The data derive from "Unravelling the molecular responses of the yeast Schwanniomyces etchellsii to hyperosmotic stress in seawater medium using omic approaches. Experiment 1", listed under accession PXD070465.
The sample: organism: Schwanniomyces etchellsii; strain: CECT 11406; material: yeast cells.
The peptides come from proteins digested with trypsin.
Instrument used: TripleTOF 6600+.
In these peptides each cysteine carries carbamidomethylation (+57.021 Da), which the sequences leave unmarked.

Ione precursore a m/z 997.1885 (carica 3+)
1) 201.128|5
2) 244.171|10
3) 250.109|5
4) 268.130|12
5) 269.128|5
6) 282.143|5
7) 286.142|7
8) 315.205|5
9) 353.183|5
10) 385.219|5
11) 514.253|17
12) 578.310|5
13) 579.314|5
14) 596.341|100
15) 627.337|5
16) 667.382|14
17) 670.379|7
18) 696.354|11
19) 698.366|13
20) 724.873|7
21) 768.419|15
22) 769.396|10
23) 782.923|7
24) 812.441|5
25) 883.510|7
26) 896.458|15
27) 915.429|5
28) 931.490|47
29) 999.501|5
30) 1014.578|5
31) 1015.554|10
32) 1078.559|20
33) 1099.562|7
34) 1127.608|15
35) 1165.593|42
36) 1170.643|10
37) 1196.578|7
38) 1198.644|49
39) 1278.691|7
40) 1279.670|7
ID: VTDNLRDTVLAPSTVELSFYTAPPSAPK - 0.90
Modified residues: none; Formula: C134H213N33O44; Precursor error: -0.2 ppm; Bonds covered: 9 of 27; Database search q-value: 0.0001; Precursor neutral mass: 2988.544 Da
Assignments: 268.130 is internal PST-18; 282.143 is internal PPS; 286.142 is internal PST; 315.205 is y3; 353.183 is internal APPS; 385.219 is internal LRD; 514.253 is internal PSTVE; 579.314 is y6-17; 596.341 is y6; 627.337 is internal PSTVEL; 667.382 is y7; 768.419 is y8; 782.923 is b15-18^2; 896.458 is y17^2; 931.490 is y9; 1078.559 is y10; 1127.608 is b10; 1165.593 is y11; 1170.643 is a11; 1198.644 is b11